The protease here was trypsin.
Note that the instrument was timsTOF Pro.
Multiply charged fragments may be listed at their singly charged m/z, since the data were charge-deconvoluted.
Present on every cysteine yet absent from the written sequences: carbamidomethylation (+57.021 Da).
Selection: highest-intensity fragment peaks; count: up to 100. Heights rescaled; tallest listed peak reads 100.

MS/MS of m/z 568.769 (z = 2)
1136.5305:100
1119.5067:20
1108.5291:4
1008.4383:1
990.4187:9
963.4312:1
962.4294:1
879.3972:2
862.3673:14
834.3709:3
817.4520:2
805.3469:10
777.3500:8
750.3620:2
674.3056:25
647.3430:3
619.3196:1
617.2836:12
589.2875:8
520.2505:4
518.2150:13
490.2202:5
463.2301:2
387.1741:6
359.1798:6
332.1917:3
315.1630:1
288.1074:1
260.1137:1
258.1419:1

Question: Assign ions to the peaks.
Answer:
332.1917  y3 +GQK
879.3972  y9
258.1419  b2 +EK
315.1630  b3 +G
805.3469  b8
862.3673  b9 +G
990.4187  b10 +Q
777.3500  a8
834.3709  a9
962.4294  a10
1136.5305  parent
963.4312  a10 M+1

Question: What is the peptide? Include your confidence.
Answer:
1. EKGAQM(ox)SGGQK (confident, 99%)

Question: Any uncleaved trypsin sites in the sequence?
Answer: 1: after K2.